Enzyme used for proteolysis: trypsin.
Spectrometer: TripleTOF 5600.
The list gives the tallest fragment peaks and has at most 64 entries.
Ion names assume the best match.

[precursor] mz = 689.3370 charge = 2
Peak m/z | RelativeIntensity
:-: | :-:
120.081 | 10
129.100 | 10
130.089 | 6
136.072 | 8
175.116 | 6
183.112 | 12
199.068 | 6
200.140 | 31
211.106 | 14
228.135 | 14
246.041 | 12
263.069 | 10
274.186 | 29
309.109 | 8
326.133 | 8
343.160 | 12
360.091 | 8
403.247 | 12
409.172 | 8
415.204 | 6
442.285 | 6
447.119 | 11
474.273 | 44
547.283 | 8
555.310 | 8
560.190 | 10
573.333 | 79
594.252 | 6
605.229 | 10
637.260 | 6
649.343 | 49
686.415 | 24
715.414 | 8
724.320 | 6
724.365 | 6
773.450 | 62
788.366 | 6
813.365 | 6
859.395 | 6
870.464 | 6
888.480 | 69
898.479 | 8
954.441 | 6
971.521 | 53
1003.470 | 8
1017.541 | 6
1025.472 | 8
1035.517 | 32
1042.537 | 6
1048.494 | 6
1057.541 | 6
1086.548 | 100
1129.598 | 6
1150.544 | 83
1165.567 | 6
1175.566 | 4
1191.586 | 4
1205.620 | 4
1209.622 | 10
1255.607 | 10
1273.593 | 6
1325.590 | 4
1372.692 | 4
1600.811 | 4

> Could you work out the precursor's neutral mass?
Computed: 1376.659 Da. Method: (m/z − 1.00728) × 2.

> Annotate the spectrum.
* 175.116 = y1+ +R
* 274.186 = y2+ +V
* 474.273 = y4+ +AE
* 573.333 = y5+ +V
* 686.415 = y6+ +I
* 773.450 = y7+ +S
* 888.480 = y8+ +D
* 1035.517 = y9+ +M[Oxidation]
* 1150.544 = y10+ +D
* 228.135 = b2+ +NL
* 343.160 = b3+ +D
* 605.229 = b5+ +M[Oxidation]D
* 870.464 = y8-H2O+
* 971.521 = y9-CH4SO+
* 1086.548 = y10-CH4SO+
* 211.106 = b2-NH3+
* 326.133 = b3-NH3+
* 200.140 = a2+
* 263.069 = internal DM[Oxidation]

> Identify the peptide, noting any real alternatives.
1. NLDM[Oxidation]DSIVAEVR - confident

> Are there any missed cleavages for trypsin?
Count: 0.

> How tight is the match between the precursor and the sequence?
Referenced to the computed m/z of 689.3376, the error is -0.8 ppm.

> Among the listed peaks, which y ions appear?
y1, y2, y4, y5, y6, y7, y8, y9 and y10.

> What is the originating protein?
Intermediate filament protein ON3-like isoform X1 (LOC109059290, A0A9Q9XSL8), residues 336 to 347; it is shared, with other genes numbering 20.